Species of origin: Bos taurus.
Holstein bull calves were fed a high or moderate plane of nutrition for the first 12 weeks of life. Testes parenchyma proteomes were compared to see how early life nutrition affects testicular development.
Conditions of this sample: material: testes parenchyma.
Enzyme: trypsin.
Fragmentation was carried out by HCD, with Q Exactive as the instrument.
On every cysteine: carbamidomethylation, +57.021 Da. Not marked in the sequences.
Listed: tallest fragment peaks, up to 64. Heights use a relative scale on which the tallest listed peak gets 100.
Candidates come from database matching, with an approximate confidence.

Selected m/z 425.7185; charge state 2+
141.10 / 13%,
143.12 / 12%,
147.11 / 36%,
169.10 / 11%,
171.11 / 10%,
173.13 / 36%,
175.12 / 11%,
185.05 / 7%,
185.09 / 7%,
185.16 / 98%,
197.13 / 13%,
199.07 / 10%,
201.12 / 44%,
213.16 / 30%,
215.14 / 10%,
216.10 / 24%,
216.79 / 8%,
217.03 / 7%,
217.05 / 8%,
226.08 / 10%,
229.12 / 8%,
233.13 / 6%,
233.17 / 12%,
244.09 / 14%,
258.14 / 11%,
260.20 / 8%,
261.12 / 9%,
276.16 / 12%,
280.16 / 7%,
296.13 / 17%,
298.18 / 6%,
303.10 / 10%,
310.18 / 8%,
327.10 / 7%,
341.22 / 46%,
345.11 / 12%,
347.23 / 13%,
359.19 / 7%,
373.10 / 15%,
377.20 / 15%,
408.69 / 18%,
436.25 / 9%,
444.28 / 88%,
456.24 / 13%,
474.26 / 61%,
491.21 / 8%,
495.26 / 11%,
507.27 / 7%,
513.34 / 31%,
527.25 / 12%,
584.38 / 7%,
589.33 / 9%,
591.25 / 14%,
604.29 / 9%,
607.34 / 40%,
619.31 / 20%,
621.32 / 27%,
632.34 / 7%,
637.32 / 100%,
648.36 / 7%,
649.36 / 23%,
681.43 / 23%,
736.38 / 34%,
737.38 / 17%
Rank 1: NEYPSIK - 0.99
Formula: C38H59N9O13
Calculated monoisotopic mass: 849.4232 Da
Precursor mass error: -0.9 ppm
Intensity explained: 23%
Backbone bonds with an ion: 6 of 6
Protein match: NPC intracellular cholesterol transporter 2 (NPC2, P79345)
Fragment matches: 444.28 is y4 | 607.34 is y5 | 147.11 is y1 | 736.38 is y6 | 216.10 is a2 | 244.09 is b2 | 347.23 is y3 | 226.08 is b2-H2O | 589.33 is y5-H2O | 260.20 is y2 | 280.16 is internal-PSI-H2O | 298.18 is internal-PSI